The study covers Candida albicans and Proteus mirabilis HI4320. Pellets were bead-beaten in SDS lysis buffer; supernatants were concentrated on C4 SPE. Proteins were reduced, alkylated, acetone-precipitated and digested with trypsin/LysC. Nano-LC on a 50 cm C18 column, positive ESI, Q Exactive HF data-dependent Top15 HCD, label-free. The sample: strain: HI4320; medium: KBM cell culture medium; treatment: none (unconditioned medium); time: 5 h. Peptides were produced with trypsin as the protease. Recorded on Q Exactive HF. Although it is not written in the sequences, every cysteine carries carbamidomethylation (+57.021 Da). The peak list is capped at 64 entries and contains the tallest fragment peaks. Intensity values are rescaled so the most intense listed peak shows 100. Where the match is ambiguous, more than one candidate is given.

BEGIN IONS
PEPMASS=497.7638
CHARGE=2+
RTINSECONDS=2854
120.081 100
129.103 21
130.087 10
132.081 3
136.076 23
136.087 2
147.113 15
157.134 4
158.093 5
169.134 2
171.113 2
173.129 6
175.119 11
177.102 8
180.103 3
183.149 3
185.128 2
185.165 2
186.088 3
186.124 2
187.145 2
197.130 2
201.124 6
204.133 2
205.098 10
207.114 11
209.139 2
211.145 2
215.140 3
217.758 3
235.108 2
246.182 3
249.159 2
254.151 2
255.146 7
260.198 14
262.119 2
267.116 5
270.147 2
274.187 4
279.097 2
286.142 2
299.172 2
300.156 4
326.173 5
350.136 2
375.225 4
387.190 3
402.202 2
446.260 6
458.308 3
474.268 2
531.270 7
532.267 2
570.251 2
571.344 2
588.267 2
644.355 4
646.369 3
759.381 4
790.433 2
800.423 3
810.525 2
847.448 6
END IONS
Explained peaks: 147.113 -> y1 | 260.198 -> y2 | 375.225 -> y3 | 446.260 -> y4 | 790.433 -> y8 | 847.448 -> y9 | 205.098 -> b2 | 262.119 -> b3 | 129.103 -> y1-H2O | 130.087 -> y1-NH3 | 177.102 -> a2 | 157.134 -> int. LA-CO | 173.129 -> int. SL-CO | 185.128 -> int. LA | 201.124 -> int. SL | 300.156 -> int. LAD | 387.190 -> int. SLAD | 120.081 -> imm(F)
Assignment: FGGSSLADIK
Match probability: 99%
Theoretical neutral mass: 993.5131 Da; Explained intensity: 57%; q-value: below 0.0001; Protein: Bifunctional aspartokinase/homoserine dehydrogenase (metL, B4F180); Observed mass: 993.513 Da